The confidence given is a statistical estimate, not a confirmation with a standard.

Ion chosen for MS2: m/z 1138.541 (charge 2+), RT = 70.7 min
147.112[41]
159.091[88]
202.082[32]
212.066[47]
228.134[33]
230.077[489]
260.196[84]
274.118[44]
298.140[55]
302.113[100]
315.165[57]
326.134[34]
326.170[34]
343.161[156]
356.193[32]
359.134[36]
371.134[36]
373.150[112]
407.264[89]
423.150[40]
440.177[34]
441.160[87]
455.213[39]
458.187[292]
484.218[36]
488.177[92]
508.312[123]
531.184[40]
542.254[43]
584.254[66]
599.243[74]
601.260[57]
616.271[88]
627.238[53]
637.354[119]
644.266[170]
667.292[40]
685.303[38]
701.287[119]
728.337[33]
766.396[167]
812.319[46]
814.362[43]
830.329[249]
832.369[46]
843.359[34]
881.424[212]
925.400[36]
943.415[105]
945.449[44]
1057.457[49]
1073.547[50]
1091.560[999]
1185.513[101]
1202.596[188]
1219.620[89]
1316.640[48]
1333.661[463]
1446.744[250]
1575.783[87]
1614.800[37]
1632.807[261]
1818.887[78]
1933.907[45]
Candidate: DNIDWGEINQPIDEETFLK, 99%
Modifications: none
Chemical formula: C101H150N24O36
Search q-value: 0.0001
Residues the ladder does not order: D1-N2, P11-I12
Matched peaks: y1+ +K 147.11 | y2+ +L 260.20 | y3+ +F 407.26 | y4+ +T 508.31 | y5+ +E 637.35 | y6+ +E 766.40 | y7+ +D 881.42 | y9+ +PI 1091.56 | y10+ +Q 1219.62 | y11+ +N 1333.66 | y12+ +I 1446.74 | y13+ +E 1575.78 | y14+ +G 1632.81 | y15+ +W 1818.89 | y16+ +D 1933.91 | b2+ +DN 230.08 | b3+ +I 343.16 | b4+ +D 458.19 | b5+ +W 644.27 | b6+ +G 701.29 | b7+ +E 830.33 | b8+ +I 943.42 | b9+ +N 1057.46 | b10+ +Q 1185.51 | y9-H2O+ 1073.55 | y10-NH3+ 1202.60 | y11-NH3+ 1316.64 | y14-H2O+ 1614.80 | b2-H2O+ 212.07 | b3-NH3+ 326.13 | b4-H2O+ 440.18 | b4-NH3+ 441.16 | b5-NH3+ 627.24 | b7-H2O+ 812.32 | b8-H2O+ 925.40 | a2+ 202.08 | a3+ 315.17 | a5+ 616.27 | internal NI 228.13 | internal DW-CO 274.12 | internal DW 302.11 | internal PID 326.17 | internal INQ 356.19 | internal DWG 359.13 | internal WGE 373.15 | internal PIDE 455.21 | internal DWGE 488.18 | internal PIDEE 584.25 | internal PIDEET 685.30 | immonium W 159.09

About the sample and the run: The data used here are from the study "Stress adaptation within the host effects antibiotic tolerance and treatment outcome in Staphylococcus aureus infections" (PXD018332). The sample was taken from Staphylococcus aureus. Recorded for this sample: extract: insoluble protein fraction, trypsin digest. Digestion protease: trypsin. Acquisition was done on Q Exactive.